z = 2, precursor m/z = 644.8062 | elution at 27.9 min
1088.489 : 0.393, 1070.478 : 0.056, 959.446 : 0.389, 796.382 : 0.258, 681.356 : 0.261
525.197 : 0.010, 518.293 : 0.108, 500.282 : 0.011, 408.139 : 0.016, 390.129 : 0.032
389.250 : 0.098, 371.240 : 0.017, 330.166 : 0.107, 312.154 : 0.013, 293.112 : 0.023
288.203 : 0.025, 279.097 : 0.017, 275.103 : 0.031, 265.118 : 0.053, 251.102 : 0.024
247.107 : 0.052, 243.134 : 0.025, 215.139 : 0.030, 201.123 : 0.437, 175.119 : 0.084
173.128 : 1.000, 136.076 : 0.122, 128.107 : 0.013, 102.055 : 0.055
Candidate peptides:
1) SLEYDYETIR (prob. 0.99)
Calculated mass: 1287.5983 Da
Mass error: -0.3 ppm
From protein: Membrane-bound acylglycerophosphatidylinositol O-acyltransferase MBOAT7 (MBOAT7, Q96N66)
Organism: Homo sapiens
Stretches of unproven order: S1-L2
Assigned peaks: immonium E at 102.055, immonium Y at 136.076, a2+ at 173.128, y1+ at 175.119, b2+ at 201.123, internal-TI at 215.139, internal-LE at 243.134, internal-YD-CO at 251.102, internal-EY-CO at 265.118, internal-EY-H2O at 275.103, internal-YD at 279.097, y2+ at 288.203, internal-EY at 293.112, b3-H2O+ at 312.154, b3+ at 330.166, y3-H2O+ at 371.240, y3+ at 389.250, internal-EYD-H2O at 390.129, internal-EYD at 408.139, y4-H2O+ at 500.282, y4+ at 518.293, y5+ at 681.356, y6+ at 796.382, y7+ at 959.446, y8-H2O+ at 1070.478, y8+ at 1088.489

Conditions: Origin (species): Homo sapiens. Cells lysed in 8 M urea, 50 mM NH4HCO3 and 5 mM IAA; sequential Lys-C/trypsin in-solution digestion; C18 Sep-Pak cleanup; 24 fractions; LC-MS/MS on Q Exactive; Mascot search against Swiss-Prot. Sample conditions: run type: fraction series; strain: MHCC97H; material: cells; health: hepatocellular carcinoma; method: Q Exactive, data-dependent LC-MS/MS; fraction: fraction 20. The technique used to fragment the peptides was HCD.